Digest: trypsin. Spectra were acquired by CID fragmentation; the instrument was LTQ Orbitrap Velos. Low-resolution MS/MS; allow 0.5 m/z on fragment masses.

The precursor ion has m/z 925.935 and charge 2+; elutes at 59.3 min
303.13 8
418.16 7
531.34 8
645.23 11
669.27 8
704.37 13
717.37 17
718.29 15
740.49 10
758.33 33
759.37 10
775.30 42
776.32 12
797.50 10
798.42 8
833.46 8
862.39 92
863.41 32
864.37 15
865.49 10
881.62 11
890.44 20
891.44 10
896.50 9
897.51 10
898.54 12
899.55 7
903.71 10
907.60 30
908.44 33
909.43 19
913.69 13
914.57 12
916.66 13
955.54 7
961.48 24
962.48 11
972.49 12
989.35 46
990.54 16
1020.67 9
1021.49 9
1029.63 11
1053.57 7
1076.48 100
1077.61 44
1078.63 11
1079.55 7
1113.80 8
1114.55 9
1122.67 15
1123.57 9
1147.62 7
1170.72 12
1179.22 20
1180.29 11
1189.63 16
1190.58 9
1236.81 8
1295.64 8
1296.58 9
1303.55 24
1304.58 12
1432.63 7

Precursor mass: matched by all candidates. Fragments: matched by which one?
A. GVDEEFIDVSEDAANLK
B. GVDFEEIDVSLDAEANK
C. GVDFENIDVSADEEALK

The peptide is GVDFENIDVSADEEALK (C). How many b and y ions does each candidate match? 2 for A, 4 for B and 12 for C.

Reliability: 99%
What each peak is:
mz,ion
645.23,b6-NH3
704.37,y6
758.33,b7-NH3
759.37,b7-NH3 M+1
775.30,b7 or y7
862.39,y8
863.41,y8 M+1
890.44,b8
891.44,b8 M+1
897.51,y16++
961.48,y9
962.48,y9 M+1
972.49,b9-NH3
989.35,b9
990.54,b9 M+1
1076.48,y10
1077.61,y10 M+1
1147.62,b11
1189.63,y11
1190.58,y11 M+1
1303.55,y12
1304.58,y12 M+1
1432.63,y13